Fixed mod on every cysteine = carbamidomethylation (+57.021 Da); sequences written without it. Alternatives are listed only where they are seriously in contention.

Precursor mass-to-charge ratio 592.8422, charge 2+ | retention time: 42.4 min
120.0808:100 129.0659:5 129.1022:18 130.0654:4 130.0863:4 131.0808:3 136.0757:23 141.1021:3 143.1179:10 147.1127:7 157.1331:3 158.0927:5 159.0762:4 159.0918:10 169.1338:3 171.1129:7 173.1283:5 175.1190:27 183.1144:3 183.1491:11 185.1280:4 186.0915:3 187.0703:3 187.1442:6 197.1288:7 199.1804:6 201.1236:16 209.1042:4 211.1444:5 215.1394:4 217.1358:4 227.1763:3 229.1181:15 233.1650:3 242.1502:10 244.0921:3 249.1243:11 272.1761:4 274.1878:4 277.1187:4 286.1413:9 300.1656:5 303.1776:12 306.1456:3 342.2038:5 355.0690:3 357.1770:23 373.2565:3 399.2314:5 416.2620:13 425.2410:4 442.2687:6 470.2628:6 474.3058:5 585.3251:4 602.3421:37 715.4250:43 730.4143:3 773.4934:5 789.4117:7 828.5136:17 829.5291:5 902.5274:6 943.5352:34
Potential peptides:
1. AGIDLLWIGAR (secure)
Monoisotopic mass: 1183.6713 Da
Precursor error: -1.3 ppm
Backbone bonds with an ion: 8 of 10
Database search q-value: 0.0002
Measured neutral mass: 1183.670 Da
Residues whose order the peaks leave open: A1-G2, G9-A10
Annotated peaks:
129.0659  b2
158.0927  y1-NH3
159.0918  immonium W
175.1190  y1
242.1502  b3
286.1413  internal GID
303.1776  y3
342.2038  internal IDL
357.1770  b4
399.2314  y4-NH3
416.2620  y4
442.2687  a5
470.2628  b5
602.3421  y5
715.4250  y6
828.5136  y7
943.5352  y8

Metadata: Digestion protease: trypsin. Fragmentation was carried out by HCD, with Q Exactive HF as the instrument.